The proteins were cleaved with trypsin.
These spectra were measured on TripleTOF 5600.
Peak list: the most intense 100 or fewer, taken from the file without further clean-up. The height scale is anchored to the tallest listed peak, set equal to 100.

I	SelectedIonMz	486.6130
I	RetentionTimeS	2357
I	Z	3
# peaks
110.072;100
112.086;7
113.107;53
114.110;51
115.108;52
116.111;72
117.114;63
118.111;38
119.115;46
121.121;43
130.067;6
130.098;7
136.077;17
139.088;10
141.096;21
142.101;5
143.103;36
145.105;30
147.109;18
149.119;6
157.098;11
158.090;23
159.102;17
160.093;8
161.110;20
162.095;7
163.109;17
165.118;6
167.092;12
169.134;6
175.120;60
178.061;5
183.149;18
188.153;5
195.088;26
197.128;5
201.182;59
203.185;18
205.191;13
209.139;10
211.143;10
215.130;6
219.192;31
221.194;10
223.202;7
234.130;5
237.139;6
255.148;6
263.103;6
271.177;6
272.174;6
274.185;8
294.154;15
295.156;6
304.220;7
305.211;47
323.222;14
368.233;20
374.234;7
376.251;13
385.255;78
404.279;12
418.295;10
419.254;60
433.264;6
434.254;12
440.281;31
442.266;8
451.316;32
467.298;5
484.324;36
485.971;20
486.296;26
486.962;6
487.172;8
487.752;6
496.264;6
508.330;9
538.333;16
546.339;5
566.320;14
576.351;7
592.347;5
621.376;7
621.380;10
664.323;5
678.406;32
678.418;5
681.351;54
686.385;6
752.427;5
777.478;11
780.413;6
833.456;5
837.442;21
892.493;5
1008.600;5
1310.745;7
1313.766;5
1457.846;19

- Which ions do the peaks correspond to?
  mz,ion
175.120,y1
385.255,y3
484.324,y4
621.380,y5
678.406,y6
777.478,y7
892.493,y8
419.254,b1
566.320,b2
681.351,b3
780.413,b4
837.442,b5
158.090,y1-NH3
271.177,y2-NH3
368.233,y3-NH3
467.298,y4-NH3
664.323,b3-NH3
538.333,a2
752.427,a4
294.154,internal VGH
110.072,immonium H
112.086,immonium R-NH3
305.211,tag ion
113.107,reporter ion
114.110,reporter ion
115.108,reporter ion
116.111,reporter ion
117.114,reporter ion
118.111,reporter ion
119.115,reporter ion
121.121,reporter ion
295.156,internal VGH iso1

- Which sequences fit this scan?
  [iTRAQ8plex]-NFDVGHVPIR
Match confidence: firm, 99%
Other candidates: n/a

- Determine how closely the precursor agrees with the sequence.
  The calculated m/z is 486.6104, so the error is +5.4 ppm.

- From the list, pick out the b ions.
  b1, b2, b3, b4 and b5.